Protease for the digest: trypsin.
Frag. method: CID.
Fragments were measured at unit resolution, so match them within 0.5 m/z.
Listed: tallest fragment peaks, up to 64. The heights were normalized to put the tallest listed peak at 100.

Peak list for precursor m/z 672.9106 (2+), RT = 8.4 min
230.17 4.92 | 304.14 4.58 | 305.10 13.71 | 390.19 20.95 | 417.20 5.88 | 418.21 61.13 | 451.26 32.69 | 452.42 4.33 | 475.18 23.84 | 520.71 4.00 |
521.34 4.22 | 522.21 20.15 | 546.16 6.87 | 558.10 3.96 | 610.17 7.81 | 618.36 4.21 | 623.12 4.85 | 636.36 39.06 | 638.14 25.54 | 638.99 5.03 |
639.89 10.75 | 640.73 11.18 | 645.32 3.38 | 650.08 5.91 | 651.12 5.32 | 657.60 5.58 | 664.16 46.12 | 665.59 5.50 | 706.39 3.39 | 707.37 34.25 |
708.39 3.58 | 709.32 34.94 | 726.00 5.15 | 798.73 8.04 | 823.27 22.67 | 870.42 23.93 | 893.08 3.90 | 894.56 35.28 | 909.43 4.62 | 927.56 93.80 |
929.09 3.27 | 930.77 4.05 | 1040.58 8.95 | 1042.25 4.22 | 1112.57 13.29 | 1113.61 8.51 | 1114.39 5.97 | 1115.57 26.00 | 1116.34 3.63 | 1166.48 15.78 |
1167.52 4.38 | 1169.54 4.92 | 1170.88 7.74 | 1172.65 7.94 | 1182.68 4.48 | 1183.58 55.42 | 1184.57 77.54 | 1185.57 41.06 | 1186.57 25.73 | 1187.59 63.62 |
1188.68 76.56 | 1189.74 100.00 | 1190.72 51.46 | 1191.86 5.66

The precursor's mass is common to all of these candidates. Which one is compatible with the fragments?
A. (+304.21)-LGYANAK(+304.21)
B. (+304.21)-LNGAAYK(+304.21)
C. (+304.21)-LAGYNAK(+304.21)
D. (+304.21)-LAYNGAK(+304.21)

A; (+304.21)-LGYANAK(+304.21). Ion types: b and y; matched: 12 for A, 4 for B, 9 for C and 6 for D.

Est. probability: 99%
Matched peaks: a1 390.19 | b1 418.21 | y1 451.26 | y1 isotope 452.42 | b2 475.18 | y2 522.21 | y3-H2O 618.36 | y3 636.36 | b3 638.14 | b3 isotope 638.99 | p-H2O++ 664.16 | y4 707.37 | y4 isotope 708.39 | b4 709.32 | b5 823.27 | y5 870.42 | b6 894.56 | y6-H2O 909.43 | y6 927.56